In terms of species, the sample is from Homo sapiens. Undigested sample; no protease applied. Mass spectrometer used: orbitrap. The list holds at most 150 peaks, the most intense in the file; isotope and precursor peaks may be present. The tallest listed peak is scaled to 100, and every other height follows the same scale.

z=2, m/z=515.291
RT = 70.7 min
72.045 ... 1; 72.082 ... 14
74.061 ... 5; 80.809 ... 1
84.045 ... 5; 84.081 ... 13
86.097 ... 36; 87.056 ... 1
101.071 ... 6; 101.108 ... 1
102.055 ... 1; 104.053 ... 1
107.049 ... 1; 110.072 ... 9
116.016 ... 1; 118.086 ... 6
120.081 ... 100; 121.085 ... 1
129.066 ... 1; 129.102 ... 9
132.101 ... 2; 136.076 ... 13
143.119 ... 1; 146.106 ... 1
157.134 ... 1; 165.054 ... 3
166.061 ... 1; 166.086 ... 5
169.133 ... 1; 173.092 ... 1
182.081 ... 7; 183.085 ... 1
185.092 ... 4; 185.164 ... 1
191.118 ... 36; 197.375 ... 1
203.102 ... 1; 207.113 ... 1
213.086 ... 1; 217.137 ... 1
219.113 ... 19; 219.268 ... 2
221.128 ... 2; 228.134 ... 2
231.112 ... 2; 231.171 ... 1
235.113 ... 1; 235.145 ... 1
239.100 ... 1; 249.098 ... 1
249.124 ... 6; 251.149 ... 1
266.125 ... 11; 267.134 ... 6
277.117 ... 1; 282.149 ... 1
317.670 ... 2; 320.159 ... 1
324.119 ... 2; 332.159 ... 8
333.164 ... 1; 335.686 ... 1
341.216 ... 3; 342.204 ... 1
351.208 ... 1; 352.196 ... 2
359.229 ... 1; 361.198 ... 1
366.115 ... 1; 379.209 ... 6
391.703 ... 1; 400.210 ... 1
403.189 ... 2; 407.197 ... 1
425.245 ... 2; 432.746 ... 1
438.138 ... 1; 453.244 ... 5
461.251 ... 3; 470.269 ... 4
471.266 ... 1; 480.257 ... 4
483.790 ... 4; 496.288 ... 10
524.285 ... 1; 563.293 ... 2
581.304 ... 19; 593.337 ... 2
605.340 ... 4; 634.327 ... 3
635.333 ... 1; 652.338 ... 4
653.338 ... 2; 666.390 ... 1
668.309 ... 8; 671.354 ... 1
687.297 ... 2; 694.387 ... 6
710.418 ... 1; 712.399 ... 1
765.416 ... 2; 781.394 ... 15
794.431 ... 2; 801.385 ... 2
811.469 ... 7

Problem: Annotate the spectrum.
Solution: 120.081 = immonium F, 86.097 = immonium L/I, 191.118 = a(2), 219.113 = b(2), 781.394 = b(7)-H2O, 72.082 = immonium V, 266.125 = internal HQ, 496.288 = y(4), 110.072 = immonium H, 811.469 = y(7), 101.071 = immonium Q, 118.086 = y(1), 379.209 = internal IHQ, 74.061 = immonium T, 453.244 = internal TTIH, 84.045 = immonium Q-NH3, 480.257 = internal TIHQ, 185.092 = internal TT-H2O, 341.216 = y(3)-H2O, 352.196 = internal TIH, 173.092 = internal AT, 671.354 = b(6), 710.418 = y(6), 203.102 = internal TT, 251.149 = internal IH, 121.085 = immonium F iso1, 400.210 = b(7)^2, 359.229 = y(3), 320.159 = b(3), 342.204 = y(3)-NH3, 231.171 = y(2)

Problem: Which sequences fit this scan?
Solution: FATTIHQIV (confidence 98%)

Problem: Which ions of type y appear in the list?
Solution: y1, y2, y3, y4, y6 and y7.

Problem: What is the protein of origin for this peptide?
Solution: Multifunctional procollagen lysine hydroxylase and glycosyltransferase LH3 (PLOD3, O60568), residues 172 to 180.

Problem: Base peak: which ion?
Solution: m/z: 120.081 | Ion: immonium F | Description: the immonium ion of phenylalanine